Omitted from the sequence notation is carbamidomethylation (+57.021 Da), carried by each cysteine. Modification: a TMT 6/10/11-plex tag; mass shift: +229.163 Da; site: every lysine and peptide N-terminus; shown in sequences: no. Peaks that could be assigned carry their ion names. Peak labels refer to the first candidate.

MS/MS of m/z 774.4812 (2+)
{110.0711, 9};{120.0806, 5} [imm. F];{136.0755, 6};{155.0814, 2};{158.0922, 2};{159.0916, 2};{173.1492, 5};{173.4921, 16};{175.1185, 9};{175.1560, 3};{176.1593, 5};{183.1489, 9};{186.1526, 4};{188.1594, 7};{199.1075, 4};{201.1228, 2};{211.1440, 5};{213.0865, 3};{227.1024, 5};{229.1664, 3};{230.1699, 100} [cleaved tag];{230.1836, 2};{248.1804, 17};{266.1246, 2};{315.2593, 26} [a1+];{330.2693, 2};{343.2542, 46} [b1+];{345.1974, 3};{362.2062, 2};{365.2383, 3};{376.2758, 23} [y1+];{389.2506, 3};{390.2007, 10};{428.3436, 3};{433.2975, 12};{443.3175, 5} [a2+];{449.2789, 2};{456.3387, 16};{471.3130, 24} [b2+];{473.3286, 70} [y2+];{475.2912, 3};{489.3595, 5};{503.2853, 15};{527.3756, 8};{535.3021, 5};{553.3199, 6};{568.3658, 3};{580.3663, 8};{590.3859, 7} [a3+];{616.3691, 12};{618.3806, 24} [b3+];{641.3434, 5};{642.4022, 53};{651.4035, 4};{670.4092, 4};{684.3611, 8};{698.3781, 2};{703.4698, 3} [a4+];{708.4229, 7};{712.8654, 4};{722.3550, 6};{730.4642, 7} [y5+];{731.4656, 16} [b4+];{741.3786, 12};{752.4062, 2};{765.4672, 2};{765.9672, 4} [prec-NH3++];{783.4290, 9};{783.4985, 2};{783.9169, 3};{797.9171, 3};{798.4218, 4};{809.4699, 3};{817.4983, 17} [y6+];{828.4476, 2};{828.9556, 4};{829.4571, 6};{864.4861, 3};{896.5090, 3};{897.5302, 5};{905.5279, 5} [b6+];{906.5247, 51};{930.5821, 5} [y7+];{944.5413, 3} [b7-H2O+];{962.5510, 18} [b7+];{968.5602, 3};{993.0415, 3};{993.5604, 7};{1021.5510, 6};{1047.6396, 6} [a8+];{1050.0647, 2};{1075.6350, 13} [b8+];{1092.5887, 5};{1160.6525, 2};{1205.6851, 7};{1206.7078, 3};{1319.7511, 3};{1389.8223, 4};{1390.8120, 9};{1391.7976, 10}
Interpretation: LQFISSGLPK
Confidence: very strong, 99%
Other contenders: none close
Mods: only the fixed ones
Error: -0.7 ppm
Matched intensity: 45%
Bond coverage: 9 of 9
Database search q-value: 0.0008
Stretches of unproven order: none

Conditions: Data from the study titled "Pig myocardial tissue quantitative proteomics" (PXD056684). This one is from Sus scrofa domesticus. Conditions of this sample: strain: Large White; material: myocardial tissue. Digestion of the proteins employed trypsin. The peptide ions were fragmented by HCD; the mass spectrometer was Orbitrap Fusion.